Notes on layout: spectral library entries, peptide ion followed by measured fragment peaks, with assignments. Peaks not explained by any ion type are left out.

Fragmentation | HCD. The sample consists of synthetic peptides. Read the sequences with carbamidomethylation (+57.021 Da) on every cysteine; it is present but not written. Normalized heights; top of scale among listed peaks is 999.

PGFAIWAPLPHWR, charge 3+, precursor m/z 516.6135
ion 120.0804: 43 = immonium F; ion 155.0814: 118 = b2; ion 159.0916: 102 = immonium W; ion 175.1185: 39 = y1
ion 183.1490: 106 = PL-CO internal; ion 211.1439: 109 = PL internal; ion 258.1240: 24 = WA internal; ion 276.1339: 25 = GFA internal
ion 298.1579: 296 = y4²⁺; ion 300.1693: 41 = IW internal; ion 302.1490: 113 = b3; ion 345.1905: 36 = a4
ion 361.1968: 61 = y2; ion 371.2068: 63 = AIW internal; ion 373.1860: 225 = b4; ion 403.2261: 614 = y6²⁺
ion 438.7447: 171 = y7²⁺; ion 442.2449: 31 = AIWA internal; ion 458.2759: 50 = a5; ion 486.2704: 308 = b5
ion 498.2597: 56 = y3; ion 531.7845: 153 = y8²⁺; ion 588.3284: 93 = y9²⁺; ion 595.3090: 999 = y4
ion 623.8439: 54 = y10²⁺; ion 644.3568: 34 = a6; ion 672.3490: 266 = b6; ion 697.3801: 39 = y11²⁺
ion 697.8812: 58 = y11²⁺ iso1; ion 708.3909: 98 = y5; ion 715.3927: 37 = a7; ion 725.8882: 84 = y12²⁺
ion 726.3882: 101 = y12²⁺ iso1; ion 743.3863: 489 = b7; ion 805.4454: 841 = y6; ion 876.4816: 134 = y7
ion 953.5225: 55 = b9; ion 1062.5626: 37 = y8; ion 1063.5695: 41 = y8 iso1
Estimated confidence: 0.99

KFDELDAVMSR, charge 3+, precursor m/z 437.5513
ion 120.0809: 45 = immonium F; ion 143.1166: 37 = AV-CO internal; ion 159.0754: 21 = DA-CO internal; ion 171.1117: 30 = AV internal
ion 175.1185: 70 = y1; ion 187.0708: 20 = DA internal; ion 197.0992: 37 = y3²⁺; ion 201.1220: 20 = LD-CO internal
ion 229.1175: 29 = LD internal; ion 246.6333: 66 = y4²⁺; ion 262.1502: 170 = y2; ion 282.1519: 21 = y5²⁺
ion 374.6776: 32 = b6²⁺; ion 375.1795: 42 = y3-H2O; ion 391.1959: 29 = b3; ion 393.1909: 999 = y3
ion 410.1994: 21 = b7²⁺; ion 492.2585: 292 = y4; ion 502.2301: 31 = b4-H2O; ion 520.2394: 188 = b4
ion 563.2964: 201 = y5; ion 615.3165: 36 = b5-H2O; ion 633.3243: 110 = b5; ion 678.3238: 124 = y6
ion 730.3375: 26 = b6-H2O; ion 748.3502: 291 = b6; ion 801.3745: 46 = b7-H2O; ion 819.3875: 390 = b7
ion 900.4518: 21 = b8-H2O; ion 918.4533: 66 = b8
Estimated confidence: 0.99